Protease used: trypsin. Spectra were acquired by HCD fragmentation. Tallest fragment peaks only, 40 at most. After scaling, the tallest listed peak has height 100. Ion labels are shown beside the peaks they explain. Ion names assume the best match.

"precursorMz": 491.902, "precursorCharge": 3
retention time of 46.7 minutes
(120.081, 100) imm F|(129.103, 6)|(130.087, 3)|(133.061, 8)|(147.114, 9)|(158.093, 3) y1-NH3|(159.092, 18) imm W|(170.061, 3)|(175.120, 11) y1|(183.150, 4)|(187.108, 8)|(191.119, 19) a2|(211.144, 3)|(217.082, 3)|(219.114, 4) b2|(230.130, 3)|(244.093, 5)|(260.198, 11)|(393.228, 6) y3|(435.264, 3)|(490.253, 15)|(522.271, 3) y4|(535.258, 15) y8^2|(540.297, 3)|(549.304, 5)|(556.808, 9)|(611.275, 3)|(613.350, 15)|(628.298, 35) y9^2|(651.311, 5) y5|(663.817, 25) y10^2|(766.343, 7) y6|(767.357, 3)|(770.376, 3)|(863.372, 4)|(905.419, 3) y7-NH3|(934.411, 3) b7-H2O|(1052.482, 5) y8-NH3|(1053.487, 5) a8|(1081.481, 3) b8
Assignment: FAWFRDEEFAR
Chance of being right: 99%
Mods: none
Monoisotopic mass: 1472.6837 Da
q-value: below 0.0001